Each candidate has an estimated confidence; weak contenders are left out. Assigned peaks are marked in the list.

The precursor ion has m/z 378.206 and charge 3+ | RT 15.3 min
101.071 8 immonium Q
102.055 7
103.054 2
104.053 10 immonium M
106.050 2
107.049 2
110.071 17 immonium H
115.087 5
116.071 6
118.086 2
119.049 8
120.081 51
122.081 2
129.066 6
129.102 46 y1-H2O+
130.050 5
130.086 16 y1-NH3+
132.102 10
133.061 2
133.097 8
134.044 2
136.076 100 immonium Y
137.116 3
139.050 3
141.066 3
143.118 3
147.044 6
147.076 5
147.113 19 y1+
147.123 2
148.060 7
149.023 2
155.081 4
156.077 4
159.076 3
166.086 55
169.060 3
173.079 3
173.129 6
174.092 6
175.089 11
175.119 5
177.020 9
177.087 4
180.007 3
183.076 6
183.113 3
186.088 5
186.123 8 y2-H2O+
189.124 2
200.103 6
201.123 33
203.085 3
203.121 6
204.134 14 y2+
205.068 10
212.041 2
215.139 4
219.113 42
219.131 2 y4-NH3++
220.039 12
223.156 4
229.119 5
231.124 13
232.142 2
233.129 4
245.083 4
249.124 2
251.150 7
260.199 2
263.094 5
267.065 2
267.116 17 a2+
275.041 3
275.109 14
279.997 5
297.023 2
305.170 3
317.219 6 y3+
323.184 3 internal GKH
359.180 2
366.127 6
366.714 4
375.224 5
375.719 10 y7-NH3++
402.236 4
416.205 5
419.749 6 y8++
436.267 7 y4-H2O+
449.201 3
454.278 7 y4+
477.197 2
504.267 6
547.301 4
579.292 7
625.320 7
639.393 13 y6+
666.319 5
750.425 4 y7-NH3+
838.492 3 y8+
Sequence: YMAQGKHIGK, 99%
Intensity explained: 37%
Bond coverage: 6 of 9
From protein: Fatty acid synthase (FASN, P49327)
Location: 1842-1851
Protein's organism: Homo sapiens

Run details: Organism of origin: Homo sapiens. Proteolysis was carried out with trypsin. Fragmentation was carried out by HCD.